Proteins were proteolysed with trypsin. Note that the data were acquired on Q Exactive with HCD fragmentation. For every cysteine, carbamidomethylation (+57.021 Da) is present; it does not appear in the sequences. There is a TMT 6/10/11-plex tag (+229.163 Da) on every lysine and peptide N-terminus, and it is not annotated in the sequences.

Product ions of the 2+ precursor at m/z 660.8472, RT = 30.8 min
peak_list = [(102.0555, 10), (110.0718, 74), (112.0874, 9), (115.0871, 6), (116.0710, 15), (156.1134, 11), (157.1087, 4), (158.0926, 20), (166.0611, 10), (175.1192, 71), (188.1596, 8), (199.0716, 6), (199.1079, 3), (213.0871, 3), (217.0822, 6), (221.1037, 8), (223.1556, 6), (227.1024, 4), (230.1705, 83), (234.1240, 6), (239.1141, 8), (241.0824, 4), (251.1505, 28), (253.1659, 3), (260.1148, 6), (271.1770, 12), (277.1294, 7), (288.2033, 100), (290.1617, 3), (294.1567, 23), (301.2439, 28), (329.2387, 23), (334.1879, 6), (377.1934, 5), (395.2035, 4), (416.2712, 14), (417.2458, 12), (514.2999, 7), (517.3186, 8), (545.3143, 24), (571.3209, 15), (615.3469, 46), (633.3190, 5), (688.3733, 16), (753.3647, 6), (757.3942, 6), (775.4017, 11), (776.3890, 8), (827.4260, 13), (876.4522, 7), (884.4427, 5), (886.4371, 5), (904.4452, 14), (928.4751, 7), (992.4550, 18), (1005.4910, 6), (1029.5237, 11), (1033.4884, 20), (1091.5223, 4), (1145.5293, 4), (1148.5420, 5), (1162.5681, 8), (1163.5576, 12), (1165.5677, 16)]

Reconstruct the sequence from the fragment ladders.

Precursor at m/z 660.8472 and 2+, hence neutral mass 1319.680 Da.

y series, C-terminal residue first, counted from water plus a proton (19.018):
y1 175.1192: +156.1014 = R
y2 288.2033: +113.0841 = L/I
y3 417.2458: +129.0425 = E
y5 633.3190: +216.0732 = a gap that may be D + T, or E + S (this step gives no order)
y? 992.4550: +359.1360 = a gap, left open
From the final y ion to the whole peptide (MH+): 328.23 = V with the terminal +229.16

b ions, from the N-terminus, starting at a proton (1.007):
b1 329.2387: +328.2314 = V with the terminal +229.16
b2 416.2712: +87.0325 = S
b3 545.3143: +129.0431 = E
b4 688.3733: +143.0590 = E(+14.02)
b5 775.4017: +87.0284 = S
b6 904.4452: +129.0435 = E
b7 1033.4884: +129.0432 = E
Subtract the last b ion from the whole peptide (MH+, less water): 269.19 = a gap that may be L/I + R (this step gives no order)

It matches VSEE(me)SEELR, which is 1319.677 Da by calculation. The ladders do not distinguish L from I.

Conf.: 0.90
Identified fragments: 288.2033 (y2+) | 230.1705 (intact tag) | 175.1192 (y1+) | 301.2439 (a1+) | 545.3143 (b3+) | 329.2387 (b1+) | 1033.4884 (b7+) | 158.0926 (y1-NH3+) | 992.4550 (y8+) | 688.3733 (b4+) | 904.4452 (b6+) | 416.2712 (b2+) | 271.1770 (y2-NH3+) | 417.2458 (y3+) | 775.4017 (b5+) | 102.0555 (E immonium) | 112.0874 (R-NH3 immonium) | 517.3186 (a3+) | 876.4522 (a6+) | 199.0716 (int(SE-H2O)) | 217.0822 (int(SE)) | 757.3942 (b5-H2O+) | 1005.4910 (a7+) | 886.4371 (b6-H2O+) | 633.3190 (y5+) | 157.1087 (y1-H2O+)